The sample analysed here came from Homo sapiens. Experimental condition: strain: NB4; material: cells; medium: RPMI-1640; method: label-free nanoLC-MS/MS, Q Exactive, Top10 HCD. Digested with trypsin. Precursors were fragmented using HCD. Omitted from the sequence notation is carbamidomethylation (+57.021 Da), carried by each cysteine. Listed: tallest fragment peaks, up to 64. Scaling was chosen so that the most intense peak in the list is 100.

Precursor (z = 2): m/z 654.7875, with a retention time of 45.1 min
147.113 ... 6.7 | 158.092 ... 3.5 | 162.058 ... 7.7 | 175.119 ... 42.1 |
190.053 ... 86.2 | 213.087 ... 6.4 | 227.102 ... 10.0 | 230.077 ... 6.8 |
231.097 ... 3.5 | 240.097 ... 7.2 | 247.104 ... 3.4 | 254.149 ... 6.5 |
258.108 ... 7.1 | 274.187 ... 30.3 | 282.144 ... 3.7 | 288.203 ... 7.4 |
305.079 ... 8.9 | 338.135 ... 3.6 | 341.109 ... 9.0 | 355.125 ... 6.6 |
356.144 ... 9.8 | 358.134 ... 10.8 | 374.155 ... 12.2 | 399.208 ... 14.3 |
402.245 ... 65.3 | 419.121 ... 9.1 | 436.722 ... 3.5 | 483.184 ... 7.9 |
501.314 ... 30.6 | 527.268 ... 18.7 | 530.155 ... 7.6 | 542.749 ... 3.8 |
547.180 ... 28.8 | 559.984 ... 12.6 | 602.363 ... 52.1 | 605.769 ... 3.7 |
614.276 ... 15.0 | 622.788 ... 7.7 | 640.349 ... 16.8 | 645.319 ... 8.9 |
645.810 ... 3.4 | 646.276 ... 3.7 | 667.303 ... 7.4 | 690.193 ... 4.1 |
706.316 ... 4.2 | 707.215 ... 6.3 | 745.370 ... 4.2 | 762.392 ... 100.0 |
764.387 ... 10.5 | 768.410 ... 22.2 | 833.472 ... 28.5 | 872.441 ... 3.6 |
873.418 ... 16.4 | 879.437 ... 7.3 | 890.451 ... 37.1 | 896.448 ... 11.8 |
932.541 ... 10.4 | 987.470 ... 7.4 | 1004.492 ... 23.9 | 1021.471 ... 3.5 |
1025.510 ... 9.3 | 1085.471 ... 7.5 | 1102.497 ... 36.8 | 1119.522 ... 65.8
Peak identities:
- y1, 175.119
- y2, 274.187
- y3, 402.245
- y4, 501.314
- y5, 602.363
- y6, 762.392
- y7, 890.451
- y8, 1004.492
- y9, 1119.522
- b1, 190.053
- b2, 305.079
- b3, 419.121
- b4, 547.180
- b5, 707.215
- y1-NH3, 158.092
- y6-NH3, 745.370
- y7-H2O, 872.441
- y7-NH3, 873.418
- y7-H2O++, 436.722
- y8-NH3, 987.470
- y9-NH3, 1102.497
- b3-CH4SO, 355.125
- b4-CH4SO, 483.184
- b4-NH3, 530.155
- a1, 162.058
- parent-CH4SO++, 622.788
- parent-NH3++, 646.276
- int. DN, 230.077
- int. DNQ, 358.134
Putative peptide: (ac)-M(ox)DNQCTVQVR
Certainty: very strong
Other possibilities: none
Modifications: acetylation on the N-terminus and oxidation on M1; Share of listed intensity explained: 69%